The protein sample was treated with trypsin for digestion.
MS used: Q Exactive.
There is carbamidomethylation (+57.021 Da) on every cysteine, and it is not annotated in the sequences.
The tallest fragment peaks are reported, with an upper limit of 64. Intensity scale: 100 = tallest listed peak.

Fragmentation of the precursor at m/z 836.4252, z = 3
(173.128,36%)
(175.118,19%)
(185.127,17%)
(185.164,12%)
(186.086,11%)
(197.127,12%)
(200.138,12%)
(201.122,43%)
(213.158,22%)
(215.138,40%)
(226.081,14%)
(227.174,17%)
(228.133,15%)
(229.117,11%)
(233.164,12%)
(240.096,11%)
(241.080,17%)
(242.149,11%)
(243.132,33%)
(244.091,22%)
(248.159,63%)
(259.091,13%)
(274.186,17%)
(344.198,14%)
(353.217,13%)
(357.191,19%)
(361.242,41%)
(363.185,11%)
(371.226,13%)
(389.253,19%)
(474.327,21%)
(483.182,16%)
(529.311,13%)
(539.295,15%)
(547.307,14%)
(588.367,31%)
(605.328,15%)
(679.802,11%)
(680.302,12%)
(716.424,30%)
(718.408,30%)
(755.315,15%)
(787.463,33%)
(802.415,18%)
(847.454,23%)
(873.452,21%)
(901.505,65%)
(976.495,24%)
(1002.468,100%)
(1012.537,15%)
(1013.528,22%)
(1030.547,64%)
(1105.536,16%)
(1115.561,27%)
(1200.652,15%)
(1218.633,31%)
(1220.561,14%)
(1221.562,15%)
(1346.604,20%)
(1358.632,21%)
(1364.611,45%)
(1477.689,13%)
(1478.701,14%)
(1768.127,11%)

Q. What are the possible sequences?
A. KFISEIEEEDSGLENAQNILTK [99%]

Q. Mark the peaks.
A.
int IS-CO: 173.128
int NA: 186.086
int LT-H2O: 197.127
int NI-CO: 200.138
int IS: 201.122
int LT: 215.138
int EN-H2O: 226.081
int IL: 227.174
int NI: 228.133
int EE-H2O: 241.080
int EI: 243.132
int EN: 244.091
y2: 248.159
int EE: 259.091
y3: 361.242
b3: 389.253
y4: 474.327
y5: 588.367
b5: 605.328
y6: 716.424
b6: 718.408
y7: 787.463
b7: 847.454
y8: 901.505
b8: 976.495
y9-H2O: 1012.537
y9-NH3: 1013.528
y9: 1030.547
b9: 1105.536
y11: 1200.652
b10: 1220.561
b10 M+1: 1221.562
b12-H2O: 1346.604
b12: 1364.611
b13: 1477.689
b13 M+1: 1478.701

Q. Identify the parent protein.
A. Phosphotransferase (LOC115594786, A0A671VAV2), residues 305 to 326.

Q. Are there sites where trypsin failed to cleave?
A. 1, on the C-terminal side of K1.